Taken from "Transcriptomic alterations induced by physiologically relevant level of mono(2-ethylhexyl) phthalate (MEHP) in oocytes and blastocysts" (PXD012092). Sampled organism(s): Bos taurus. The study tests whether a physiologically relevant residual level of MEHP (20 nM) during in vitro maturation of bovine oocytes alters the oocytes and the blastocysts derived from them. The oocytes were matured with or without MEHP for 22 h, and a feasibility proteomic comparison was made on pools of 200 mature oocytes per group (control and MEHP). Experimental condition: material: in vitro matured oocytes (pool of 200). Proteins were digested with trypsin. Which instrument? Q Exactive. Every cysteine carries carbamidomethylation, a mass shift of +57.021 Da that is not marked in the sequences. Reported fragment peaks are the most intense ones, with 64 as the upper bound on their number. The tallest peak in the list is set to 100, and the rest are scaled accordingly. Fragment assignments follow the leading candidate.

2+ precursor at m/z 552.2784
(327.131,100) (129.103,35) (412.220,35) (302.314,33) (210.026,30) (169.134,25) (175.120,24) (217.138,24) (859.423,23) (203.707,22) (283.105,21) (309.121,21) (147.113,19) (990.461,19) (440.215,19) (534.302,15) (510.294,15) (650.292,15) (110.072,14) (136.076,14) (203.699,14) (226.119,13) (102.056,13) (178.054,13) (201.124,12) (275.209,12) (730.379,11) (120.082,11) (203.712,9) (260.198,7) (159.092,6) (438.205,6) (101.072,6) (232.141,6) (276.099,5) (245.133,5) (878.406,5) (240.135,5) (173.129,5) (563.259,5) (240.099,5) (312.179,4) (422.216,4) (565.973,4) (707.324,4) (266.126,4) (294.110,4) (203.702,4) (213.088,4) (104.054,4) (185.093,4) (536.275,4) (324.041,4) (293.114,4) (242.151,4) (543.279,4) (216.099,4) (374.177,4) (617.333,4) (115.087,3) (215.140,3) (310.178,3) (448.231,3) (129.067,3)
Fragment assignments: 147.113 y1 +K, 275.209 y2 +K, 730.379 y5 +YYE, 859.423 y6 +E, 990.461 y7 +M, 245.133 b2 +IM, 374.177 b3 +E, 129.103 y1-H2O, 217.138 a2, 102.056 imm E, 104.054 imm M, 136.076 imm Y
First choice: IMEYYEKK
Conf.: 98%
Other candidates: none
Mods: none; Monoisotopic mass: 1102.5369 Da; Precursor error: +4.9 ppm; Bonds covered: 5 of 7